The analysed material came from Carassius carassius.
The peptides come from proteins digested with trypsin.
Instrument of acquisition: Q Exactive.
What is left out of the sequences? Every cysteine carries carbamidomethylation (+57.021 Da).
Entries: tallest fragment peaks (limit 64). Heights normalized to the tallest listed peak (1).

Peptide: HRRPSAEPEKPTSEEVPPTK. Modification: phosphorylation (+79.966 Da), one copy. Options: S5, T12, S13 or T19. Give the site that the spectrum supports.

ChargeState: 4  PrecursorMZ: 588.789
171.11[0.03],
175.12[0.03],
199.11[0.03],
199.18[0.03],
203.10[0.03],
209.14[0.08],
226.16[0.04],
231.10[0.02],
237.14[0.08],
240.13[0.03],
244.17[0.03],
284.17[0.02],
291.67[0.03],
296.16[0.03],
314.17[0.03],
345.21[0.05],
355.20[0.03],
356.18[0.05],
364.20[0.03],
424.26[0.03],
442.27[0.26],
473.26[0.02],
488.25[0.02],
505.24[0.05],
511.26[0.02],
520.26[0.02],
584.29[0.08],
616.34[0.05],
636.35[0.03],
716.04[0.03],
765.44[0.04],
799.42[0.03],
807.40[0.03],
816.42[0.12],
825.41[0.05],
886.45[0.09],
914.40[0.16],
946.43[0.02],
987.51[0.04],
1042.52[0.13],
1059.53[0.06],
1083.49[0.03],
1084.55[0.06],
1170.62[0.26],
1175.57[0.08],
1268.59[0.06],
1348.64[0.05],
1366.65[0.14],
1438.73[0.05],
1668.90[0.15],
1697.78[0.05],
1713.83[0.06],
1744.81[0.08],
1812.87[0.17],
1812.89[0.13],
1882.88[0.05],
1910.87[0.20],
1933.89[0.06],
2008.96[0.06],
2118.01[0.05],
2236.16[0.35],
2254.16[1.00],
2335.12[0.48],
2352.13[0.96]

Placement on S5 fits b7 at 914.40, y10 at 1084.55 and b10 at 1268.59; placement on T12 does not. With the modification on S5 there is a fit to y8 at 886.45, b7 at 914.40 and y10 at 1084.55; with it on S13 there is not. The assignment to S5 agrees with y4 at 442.27, b7 at 914.40 and b16 at 1910.87, while the assignment to T19 does not. The modification is on S5: HRRPS[Phospho]AEPEKPTSEEVPPTK.

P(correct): 98%
Ion assignments: 296.16 int(PPT), 345.21 y3, 355.20 int(PEK), 424.26 y4-H2O, 442.27 y4, 584.29 precursor-H2O++++, 616.34 b5-H3PO4, 799.42 y7, 816.42 b7-H3PO4, 886.45 y8, 914.40 b7, 987.51 y9, 1042.52 b9-H3PO4, 1084.55 y10, 1170.62 b10-H3PO4, 1268.59 b10, 1348.64 b11-NH3, 1438.73 y13, 1713.83 b15-H3PO4, 1812.89 b16-H3PO4, 1882.88 a16, 1910.87 b16, 2352.13 precursor